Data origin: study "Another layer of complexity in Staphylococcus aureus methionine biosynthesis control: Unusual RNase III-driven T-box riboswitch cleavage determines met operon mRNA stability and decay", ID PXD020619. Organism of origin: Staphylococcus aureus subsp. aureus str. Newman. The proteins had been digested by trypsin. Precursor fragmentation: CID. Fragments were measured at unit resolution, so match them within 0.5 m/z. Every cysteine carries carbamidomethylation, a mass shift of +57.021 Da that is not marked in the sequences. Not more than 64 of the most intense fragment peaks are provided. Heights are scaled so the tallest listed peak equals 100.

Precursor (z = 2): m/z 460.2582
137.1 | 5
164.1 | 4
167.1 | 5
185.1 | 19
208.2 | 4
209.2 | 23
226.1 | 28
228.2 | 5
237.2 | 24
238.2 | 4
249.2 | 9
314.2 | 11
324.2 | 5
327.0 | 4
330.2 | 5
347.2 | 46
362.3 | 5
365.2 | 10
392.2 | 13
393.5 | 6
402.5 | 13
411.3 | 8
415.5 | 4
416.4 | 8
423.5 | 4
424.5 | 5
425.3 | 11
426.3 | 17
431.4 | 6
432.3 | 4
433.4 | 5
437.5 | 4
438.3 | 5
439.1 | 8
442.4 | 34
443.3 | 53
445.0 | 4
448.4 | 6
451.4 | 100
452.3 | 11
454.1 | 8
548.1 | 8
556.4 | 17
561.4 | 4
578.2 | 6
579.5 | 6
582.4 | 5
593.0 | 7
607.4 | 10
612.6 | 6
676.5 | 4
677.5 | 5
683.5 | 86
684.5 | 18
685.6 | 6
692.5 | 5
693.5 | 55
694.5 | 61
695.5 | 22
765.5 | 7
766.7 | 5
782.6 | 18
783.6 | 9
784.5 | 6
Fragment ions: y2 +AK[Label:13C(6)15N(2)] 226.1; y5 +LQD 582.4; y6 +T 683.5; y7 +V 782.6; y7++ 392.2; b2 +HV 237.2; b5 +TLQ 579.5; b6 +D 694.5; y2-H2O 208.2; y3-NH3 324.2; b4-H2O 433.4; b5-H2O 561.4; b6-H2O 676.5; b6-NH3 677.5; a2 or y2-NH3 209.2; y6 iso1 684.5; b6 iso1 695.5; y7 iso1 783.6
Top hit: HVTLQDAK[Label:13C(6)15N(2)] - 0.99
Monoisotopic mass: 918.5014 Da | Error: +0.5 ppm | Intensity explained: 36% | Taxon: Staphylococcus aureus | Neutral mass: 918.502 Da